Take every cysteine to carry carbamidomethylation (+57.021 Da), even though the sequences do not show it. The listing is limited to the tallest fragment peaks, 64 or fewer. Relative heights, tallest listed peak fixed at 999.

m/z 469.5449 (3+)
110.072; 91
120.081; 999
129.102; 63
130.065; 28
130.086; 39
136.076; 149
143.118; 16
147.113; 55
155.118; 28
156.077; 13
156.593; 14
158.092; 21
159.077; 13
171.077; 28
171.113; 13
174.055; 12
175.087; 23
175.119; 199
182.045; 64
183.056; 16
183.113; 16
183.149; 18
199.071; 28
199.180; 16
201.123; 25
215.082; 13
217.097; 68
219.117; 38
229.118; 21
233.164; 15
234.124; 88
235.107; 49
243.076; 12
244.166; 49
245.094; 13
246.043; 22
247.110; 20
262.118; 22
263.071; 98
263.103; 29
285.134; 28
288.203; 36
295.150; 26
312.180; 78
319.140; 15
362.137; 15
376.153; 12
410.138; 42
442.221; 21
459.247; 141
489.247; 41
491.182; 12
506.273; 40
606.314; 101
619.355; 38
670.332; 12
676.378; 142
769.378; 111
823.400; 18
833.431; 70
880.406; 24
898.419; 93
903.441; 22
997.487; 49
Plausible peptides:
- FDM[+15.9949]VEYFFHR: 99%
Modified residues: oxidation on M3
Molecular formula: C67H87N15O17S
Calculated monoisotopic mass: 1405.6125 Da
Precursor mass error: +0.3 ppm
Intensity explained: 68%
Bonds covered: 8 of 9
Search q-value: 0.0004
Measured neutral mass: 1405.613 Da
Peak labels: imm(F) at 120.08 | y(1) at 175.12 | imm(Y) at 136.08 | y(3) at 459.25 | y(5) at 769.38 | y(4) at 606.31 | internal-DM[+15.9949] at 263.07 | y(6) at 898.42 | imm(H) at 110.07 | y(2) at 312.18 | y(7) at 997.49 | a(2) at 235.11 | b(3) at 410.14 | internal-M[+15.9949]V-CO at 219.12 | b(2) at 263.10 | internal-FH at 285.13 | y(2)-NH3 at 295.15 | internal-VE-CO at 201.12 | y(6)-H2O at 880.41 | internal-VE at 229.12 | y(1)-NH3 at 158.09 | y(3)-NH3 at 442.22 | internal-M[+15.9949]V at 247.11 | internal-DM[+15.9949]V at 362.14 | y(2)++ at 156.59 | b(2)-H2O at 245.09 | internal-DM[+15.9949]VE at 491.18 | internal-M[+15.9949]VE at 376.15

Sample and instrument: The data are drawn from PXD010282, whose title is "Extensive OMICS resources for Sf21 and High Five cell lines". Species in the dataset: Spodoptera frugiperda and Trichoplusia ni. The sample: strain: Sf21; material: cells; extract: tryptic peptides, high pH reversed-phase prefractionated; method: MaxQuant Andromeda peak list, HCD FTMS. Digestion: trypsin. These are deconvoluted peaks, so an ion of higher charge, the precursor included, can appear at its 1+ m/z.